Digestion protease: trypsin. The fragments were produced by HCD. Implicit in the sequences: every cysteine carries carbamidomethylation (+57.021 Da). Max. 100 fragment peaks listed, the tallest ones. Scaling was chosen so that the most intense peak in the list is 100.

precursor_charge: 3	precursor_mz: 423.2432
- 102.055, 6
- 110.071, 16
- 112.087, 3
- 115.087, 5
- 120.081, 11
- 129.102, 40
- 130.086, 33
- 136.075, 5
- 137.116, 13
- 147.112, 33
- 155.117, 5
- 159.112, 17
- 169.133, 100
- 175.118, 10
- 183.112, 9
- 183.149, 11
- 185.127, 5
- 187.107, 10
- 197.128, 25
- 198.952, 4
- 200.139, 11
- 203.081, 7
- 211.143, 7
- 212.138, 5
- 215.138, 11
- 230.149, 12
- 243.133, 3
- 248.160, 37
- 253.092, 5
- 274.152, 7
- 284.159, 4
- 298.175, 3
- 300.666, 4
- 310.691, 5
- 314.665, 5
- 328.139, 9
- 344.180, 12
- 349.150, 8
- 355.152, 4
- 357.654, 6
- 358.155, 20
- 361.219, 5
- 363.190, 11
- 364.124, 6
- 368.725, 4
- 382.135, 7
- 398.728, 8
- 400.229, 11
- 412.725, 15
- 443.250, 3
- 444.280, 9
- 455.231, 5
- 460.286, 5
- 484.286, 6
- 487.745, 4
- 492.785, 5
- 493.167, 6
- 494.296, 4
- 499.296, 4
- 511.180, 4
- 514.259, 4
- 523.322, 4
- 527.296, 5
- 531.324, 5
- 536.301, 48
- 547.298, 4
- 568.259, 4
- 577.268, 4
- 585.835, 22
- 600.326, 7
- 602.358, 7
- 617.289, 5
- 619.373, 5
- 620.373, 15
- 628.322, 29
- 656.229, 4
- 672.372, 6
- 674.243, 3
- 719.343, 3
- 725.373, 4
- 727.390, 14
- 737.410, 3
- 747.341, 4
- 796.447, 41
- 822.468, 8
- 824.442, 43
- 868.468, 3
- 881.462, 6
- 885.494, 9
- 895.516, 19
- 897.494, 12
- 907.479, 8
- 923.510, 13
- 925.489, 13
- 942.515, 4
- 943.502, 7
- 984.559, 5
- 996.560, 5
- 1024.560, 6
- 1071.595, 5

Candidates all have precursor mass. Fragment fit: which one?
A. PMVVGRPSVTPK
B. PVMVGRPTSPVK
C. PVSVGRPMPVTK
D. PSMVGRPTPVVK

Chosen: C (PVSVGRPMPVTK).

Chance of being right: 0.99
Identified fragments: 169.13 is a2; 536.30 is y10 2+; 824.44 is b8; 796.45 is a8; 129.10 is y1-H2O; 248.16 is y2; 130.09 is y1-NH3; 147.11 is y1; 197.13 is b2; 585.84 is y11 2+; 412.73 is b8 2+; 230.15 is y2-H2O; 400.23 is int SVGR; 444.28 is y4; 885.49 is y8; 672.37 is y6; 492.79 is y9 2+; 1071.60 is y10; 984.56 is y9; 527.30 is y10-H2O 2+; 284.16 is b3; 298.18 is int PVT; 868.47 is y8-NH3; 112.09 is imm(R-NH3); 443.25 is y8 2+